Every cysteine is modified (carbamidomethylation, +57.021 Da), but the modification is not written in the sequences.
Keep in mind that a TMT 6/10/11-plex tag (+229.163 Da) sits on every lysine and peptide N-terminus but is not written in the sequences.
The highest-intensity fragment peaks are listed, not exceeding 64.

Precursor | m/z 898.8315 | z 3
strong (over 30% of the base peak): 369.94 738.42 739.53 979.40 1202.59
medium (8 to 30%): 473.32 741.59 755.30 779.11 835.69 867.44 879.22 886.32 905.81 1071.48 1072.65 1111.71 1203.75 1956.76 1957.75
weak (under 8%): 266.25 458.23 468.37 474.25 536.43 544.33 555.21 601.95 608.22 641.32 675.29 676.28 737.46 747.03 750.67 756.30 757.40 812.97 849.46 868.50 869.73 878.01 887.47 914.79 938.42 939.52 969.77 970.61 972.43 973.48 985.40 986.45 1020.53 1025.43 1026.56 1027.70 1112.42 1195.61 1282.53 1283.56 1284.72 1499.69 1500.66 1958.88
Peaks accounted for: y5(2+) at 369.94; y2 at 473.32; y2 M+1 at 474.25; b8(2+) at 536.43; y3 at 544.33; b9(2+) at 601.95; y4 at 641.32; b4 at 675.29; b4 M+1 at 676.28; y5 at 738.42; y5 M+1 at 739.53; b12-H2O(2+) at 741.59; y13(2+) at 747.03; b5-NH3 at 755.30; b5-NH3 M+1 at 756.30; b13(2+) at 779.11; b14(2+) at 835.69; y6-H2O at 849.46; y6 at 867.44; y6 M+1 at 868.50; b15(2+) at 879.22; b16-H2O(2+) or b16-NH3(2+) at 905.81; y7 at 938.42; y7 M+1 at 939.52; b7 at 972.43; b7 M+1 at 973.48; b17(2+) at 979.40; y8 at 1025.43; y8 M+1 at 1026.56; b8 at 1071.48; b8 M+1 at 1072.65; b20(2+) at 1111.71; y10 at 1195.61; b9 at 1202.59; b9 M+1 at 1203.75; b10-NH3 at 1282.53; b10-NH3 M+1 at 1283.56; b12 at 1499.69; b12 M+1 at 1500.66; b17 at 1956.76; b17 M+1 at 1957.75
Candidate: QSTEPSIVMPSIGLSAEPPAPK (prob. 99%)
PTMs: only the fixed ones; Elemental formula: C114[13C]8H202N26[15N]2O37S; Monoisotopic mass: 2693.4715 Da; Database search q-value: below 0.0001; Protein match: Microtubule-associated protein 2 (Map2, P20357); Protein's organism: Mus musculus

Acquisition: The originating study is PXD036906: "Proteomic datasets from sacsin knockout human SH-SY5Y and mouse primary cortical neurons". organism=Mus musculus. Proteolytic enzyme: trypsin. Ions fragmented via CID. Fragment m/z values are accurate only to about 0.5.